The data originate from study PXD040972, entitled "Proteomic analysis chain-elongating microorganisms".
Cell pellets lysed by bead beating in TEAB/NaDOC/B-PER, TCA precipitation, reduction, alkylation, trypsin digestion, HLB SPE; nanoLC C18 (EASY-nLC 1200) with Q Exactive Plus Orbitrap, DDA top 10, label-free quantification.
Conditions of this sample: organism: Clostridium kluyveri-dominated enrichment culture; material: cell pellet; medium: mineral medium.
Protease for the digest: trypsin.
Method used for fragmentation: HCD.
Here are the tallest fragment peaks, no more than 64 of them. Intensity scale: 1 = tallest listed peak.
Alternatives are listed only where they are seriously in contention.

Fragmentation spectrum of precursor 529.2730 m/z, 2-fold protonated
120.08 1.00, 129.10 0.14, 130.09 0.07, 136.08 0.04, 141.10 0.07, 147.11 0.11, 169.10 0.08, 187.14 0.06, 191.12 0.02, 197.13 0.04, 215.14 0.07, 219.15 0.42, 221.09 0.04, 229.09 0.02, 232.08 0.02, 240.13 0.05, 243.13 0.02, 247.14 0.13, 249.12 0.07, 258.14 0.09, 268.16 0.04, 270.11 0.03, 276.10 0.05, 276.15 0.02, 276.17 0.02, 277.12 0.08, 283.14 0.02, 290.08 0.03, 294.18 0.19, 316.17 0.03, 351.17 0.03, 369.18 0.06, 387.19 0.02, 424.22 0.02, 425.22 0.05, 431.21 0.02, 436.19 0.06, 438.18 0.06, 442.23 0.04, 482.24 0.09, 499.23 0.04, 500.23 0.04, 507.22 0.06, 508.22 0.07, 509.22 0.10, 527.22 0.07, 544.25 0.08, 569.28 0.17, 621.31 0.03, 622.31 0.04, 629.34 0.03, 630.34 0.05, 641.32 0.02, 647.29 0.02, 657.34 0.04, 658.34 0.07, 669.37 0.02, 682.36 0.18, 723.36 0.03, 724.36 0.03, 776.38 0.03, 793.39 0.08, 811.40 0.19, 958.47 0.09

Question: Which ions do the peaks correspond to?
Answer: [(120.08, "Imm-F"), (219.15, "a2"), (294.18, "y2"), (811.40, "y7"), (682.36, "y6"), (569.28, "y5"), (129.10, "y1-H2O"), (247.14, "b2"), (147.11, "y1"), (482.24, "y4"), (958.47, "y8"), (258.14, "internal LSG"), (793.39, "y7-H2O"), (277.12, "internal FE"), (249.12, "internal FE-CO"), (215.14, "internal EL-CO"), (130.09, "y1-NH3"), (276.10, "internal SGM"), (240.13, "internal LSG-H2O"), (425.22, "y3"), (276.17, "y2-H2O"), (243.13, "internal EL"), (387.19, "internal ELSG")]

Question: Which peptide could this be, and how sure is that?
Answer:
* VFELSGMFK (secure)

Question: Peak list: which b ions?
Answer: b2.